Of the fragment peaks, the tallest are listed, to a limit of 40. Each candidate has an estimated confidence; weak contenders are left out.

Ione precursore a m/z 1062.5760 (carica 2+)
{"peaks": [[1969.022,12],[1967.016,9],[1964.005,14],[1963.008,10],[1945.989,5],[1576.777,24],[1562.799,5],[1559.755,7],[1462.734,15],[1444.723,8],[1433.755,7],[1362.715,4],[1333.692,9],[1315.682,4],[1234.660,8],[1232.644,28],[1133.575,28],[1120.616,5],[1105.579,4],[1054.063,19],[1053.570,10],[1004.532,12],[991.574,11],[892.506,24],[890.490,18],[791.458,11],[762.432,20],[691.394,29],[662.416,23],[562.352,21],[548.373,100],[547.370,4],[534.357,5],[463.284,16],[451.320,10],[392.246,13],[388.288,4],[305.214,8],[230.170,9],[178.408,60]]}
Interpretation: [TMTpro]-SAVEAQNEVTENPK[TMTpro] (prob. 0.99)
Mods: a TMTpro tag on the N-terminus and a TMTpro tag on K14
Calculated monoisotopic mass: 2123.1356 Da
Backbone bonds with an ion: 13 of 13
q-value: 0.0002
Protein: Leucine-rich repeat flightless-interacting protein 1 (LRRFIP1, Q32MZ4)
Species: Homo sapiens
Peak labels:
whole tag	305.214
b1	392.246
y1	451.320
b2	463.284
a3	534.357
y2	548.373
b3	562.352
y3	662.416
b4	691.394
b5	762.432
y4	791.458
b6	890.490
y5	892.506
y6	991.574
b7	1004.532
p-18^2+	1053.570
p-17^2+	1054.063
a8	1105.579
y7	1120.616
b8	1133.575
b9	1232.644
y8	1234.660
b10-18	1315.682
b10	1333.692
y9	1362.715
y10	1433.755
b11-18	1444.723
b11	1462.734
b12-17	1559.755
y11	1562.799
b12	1576.777

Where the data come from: The sample was obtained from Homo sapiens. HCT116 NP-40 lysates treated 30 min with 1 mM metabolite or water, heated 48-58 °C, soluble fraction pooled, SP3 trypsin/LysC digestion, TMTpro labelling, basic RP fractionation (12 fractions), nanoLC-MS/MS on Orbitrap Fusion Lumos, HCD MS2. The proteins were cleaved with trypsin. Measured on Orbitrap Fusion Lumos (HCD).